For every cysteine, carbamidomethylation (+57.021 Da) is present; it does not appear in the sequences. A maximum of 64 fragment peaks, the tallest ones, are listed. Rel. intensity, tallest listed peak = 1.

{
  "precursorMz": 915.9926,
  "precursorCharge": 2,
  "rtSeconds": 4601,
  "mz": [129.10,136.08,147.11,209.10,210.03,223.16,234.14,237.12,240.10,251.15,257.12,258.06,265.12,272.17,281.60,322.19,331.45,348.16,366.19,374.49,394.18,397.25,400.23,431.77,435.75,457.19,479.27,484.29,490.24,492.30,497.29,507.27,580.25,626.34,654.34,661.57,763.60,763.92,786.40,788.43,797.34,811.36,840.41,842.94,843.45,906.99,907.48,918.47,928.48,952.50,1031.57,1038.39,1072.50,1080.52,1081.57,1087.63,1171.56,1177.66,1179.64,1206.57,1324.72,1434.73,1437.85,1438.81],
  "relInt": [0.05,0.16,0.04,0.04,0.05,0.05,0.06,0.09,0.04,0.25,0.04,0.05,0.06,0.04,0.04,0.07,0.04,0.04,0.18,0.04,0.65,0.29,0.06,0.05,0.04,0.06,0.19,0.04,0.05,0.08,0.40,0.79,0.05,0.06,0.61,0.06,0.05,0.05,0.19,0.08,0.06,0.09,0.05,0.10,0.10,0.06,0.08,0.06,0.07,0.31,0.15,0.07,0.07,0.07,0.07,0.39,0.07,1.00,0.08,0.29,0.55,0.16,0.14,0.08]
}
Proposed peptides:
#1 NAAHLFPKPEETVHLK (99%)
Modified residues: none | Molecular formula: C84H131N23O23 | Precursor error: -4.5 ppm | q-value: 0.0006 | Measured neutral mass: 1829.971 Da | Residues whose order the peaks leave open: N1-A3, P7-K8, P9-V13
Annotated peaks: 147.11 -> y1, 397.25 -> y3, 952.50 -> y8, 1177.66 -> y10, 1324.72 -> y11, 257.12 -> b3, 394.18 -> b4, 507.27 -> b5, 654.34 -> b6, 1434.73 -> b13, 786.40 -> b14++, 842.94 -> b15++, 129.10 -> y1-H2O, 240.10 -> b3-NH3, 490.24 -> b5-NH3, 366.19 -> a4, 479.27 -> a5, 626.34 -> a6, 906.99 -> precursor-H2O++, 907.48 -> precursor-NH3++, 209.10 -> internal-AH, 223.16 -> internal-HL-CO, 251.15 -> internal-HL, 457.19 -> internal-PEET

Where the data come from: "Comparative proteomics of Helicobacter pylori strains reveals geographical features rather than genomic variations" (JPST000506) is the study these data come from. Sample details: organism: Helicobacter pylori. The peptides result from digestion with trypsin.